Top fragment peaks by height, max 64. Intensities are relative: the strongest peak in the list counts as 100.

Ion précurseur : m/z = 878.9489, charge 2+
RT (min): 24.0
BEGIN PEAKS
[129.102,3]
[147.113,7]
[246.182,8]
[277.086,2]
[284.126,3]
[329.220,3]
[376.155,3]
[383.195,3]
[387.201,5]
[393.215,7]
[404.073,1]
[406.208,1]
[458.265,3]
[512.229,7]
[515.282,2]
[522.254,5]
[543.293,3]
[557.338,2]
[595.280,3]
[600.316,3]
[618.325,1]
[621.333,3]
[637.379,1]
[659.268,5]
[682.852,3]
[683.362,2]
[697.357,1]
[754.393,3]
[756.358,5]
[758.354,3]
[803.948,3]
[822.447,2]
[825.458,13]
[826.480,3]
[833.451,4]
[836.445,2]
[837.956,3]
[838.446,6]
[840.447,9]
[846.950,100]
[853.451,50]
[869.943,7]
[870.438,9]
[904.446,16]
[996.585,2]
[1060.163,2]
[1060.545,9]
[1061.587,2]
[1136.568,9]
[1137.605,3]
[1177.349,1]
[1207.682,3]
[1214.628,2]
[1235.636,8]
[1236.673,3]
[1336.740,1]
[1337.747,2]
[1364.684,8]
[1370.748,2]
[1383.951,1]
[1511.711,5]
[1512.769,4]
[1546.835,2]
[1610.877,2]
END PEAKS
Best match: RTEGVGPGVPGEVEM(ox)VK, probability 99%
Formula: C74H125N21O26S; Theoretical neutral mass: 1755.8825 Da; Precursor mass error: +0.4 ppm; Explained intensity: 81%; Protein match: Mitogen-activated protein kinase 3 (MAPK3, P27361); Position in protein: 16-32; Taxon: Homo sapiens; Precursor neutral mass: 1755.883 Da; Order not shown by the fragments: R1-E3, G4-V5, P10-E12
Fragment annotation:
BEGIN PEAKS
[129.102,3] (y1-H2O)
[147.113,7] (y1)
[246.182,8] (y2)
[277.086,2] (internal-EM(ox))
[284.126,3] (internal-PGE)
[329.220,3] (y3-CH4SO)
[376.155,3] (internal-VEM(ox))
[383.195,3] (internal-VPGE)
[387.201,5] (b3)
[393.215,7] (y3)
[404.073,1] (unassigned)
[406.208,1] (unassigned)
[458.265,3] (y4-CH4SO)
[512.229,7] (unassigned)
[515.282,2] (unassigned)
[522.254,5] (y4)
[543.293,3] (b5)
[557.338,2] (unassigned)
[595.280,3] (unassigned)
[600.316,3] (b6)
[618.325,1] (b13++)
[621.333,3] (y5)
[637.379,1] (unassigned)
[659.268,5] (internal-PGEVEM(ox))
[682.852,3] (b14++)
[683.362,2] (unassigned)
[697.357,1] (b7)
[754.393,3] (b8)
[756.358,5] (b15++)
[758.354,3] (unassigned)
[803.948,3] (unassigned)
[822.447,2] (unassigned)
[825.458,13] (a9)
[826.480,3] (unassigned)
[833.451,4] (unassigned)
[836.445,2] (unassigned)
[837.956,3] (unassigned)
[838.446,6] (unassigned)
[840.447,9] (y8-CH4SO)
[846.950,100] (prec-CH4SO++)
[853.451,50] (b9)
[869.943,7] (prec-H2O++)
[870.438,9] (prec-NH3++)
[904.446,16] (y8)
[996.585,2] (unassigned)
[1060.163,2] (unassigned)
[1060.545,9] (y10)
[1061.587,2] (unassigned)
[1136.568,9] (b12)
[1137.605,3] (unassigned)
[1177.349,1] (unassigned)
[1207.682,3] (unassigned)
[1214.628,2] (y12)
[1235.636,8] (b13)
[1236.673,3] (unassigned)
[1336.740,1] (unassigned)
[1337.747,2] (unassigned)
[1364.684,8] (b14)
[1370.748,2] (unassigned)
[1383.951,1] (unassigned)
[1511.711,5] (b15)
[1512.769,4] (unassigned)
[1546.835,2] (unassigned)
[1610.877,2] (unassigned)
END PEAKS

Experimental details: The sample was sourced from Homo sapiens. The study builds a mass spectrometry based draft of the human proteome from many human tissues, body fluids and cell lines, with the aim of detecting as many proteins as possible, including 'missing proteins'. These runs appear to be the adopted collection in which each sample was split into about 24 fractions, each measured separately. Proteolysis: trypsin. Note that fragmentation was by HCD.